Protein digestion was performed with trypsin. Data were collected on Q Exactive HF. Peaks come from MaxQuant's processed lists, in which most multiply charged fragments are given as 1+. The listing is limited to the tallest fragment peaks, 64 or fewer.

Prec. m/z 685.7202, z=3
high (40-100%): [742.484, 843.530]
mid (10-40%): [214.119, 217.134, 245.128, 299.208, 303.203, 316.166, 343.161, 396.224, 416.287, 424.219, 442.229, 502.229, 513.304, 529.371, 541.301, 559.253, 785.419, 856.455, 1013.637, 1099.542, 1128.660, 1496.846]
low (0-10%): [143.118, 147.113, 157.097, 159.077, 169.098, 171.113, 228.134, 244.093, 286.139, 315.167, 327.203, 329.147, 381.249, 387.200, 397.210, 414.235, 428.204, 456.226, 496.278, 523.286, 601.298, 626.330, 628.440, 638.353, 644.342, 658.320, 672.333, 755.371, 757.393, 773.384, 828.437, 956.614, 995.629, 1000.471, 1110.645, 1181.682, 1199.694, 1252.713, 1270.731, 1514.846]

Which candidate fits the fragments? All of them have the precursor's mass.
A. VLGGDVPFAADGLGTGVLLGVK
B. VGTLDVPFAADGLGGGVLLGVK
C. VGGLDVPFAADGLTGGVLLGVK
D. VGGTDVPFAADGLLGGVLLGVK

Pick C, VGGLDVPFAADGLTGGVLLGVK.

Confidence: almost certain
Peak labels:
mz,ion
843.530,y9
742.484,y8
442.229,b5
502.229,PFAAD internal
541.301,b6
303.203,y3
1099.542,b12
529.371,y5
416.287,y4
316.166,PFA internal
1496.846,y16-H2O
1128.660,y12
343.161,GGLD internal
424.219,b5-H2O
1013.637,y11
245.128,PF internal
559.253,PFAADG internal
513.304,a6
785.419,b8
214.119,b3
217.134,PF-CO internal
299.208,a4
856.455,b9
387.200,PFAA internal
414.235,a5
1514.846,y16
1199.694,y13
147.113,y1
327.203,b4
286.139,GLD internal
956.614,y10
638.353,b7
1181.682,y13-H2O
244.093,ADG internal
1110.645,y12-H2O
228.134,GGL internal
143.118,GL-CO internal
157.097,b2
995.629,y11-H2O
1270.731,y14
523.286,b6-H2O
159.077,TG internal
315.167,TGGV internal
171.113,GL internal
628.440,y6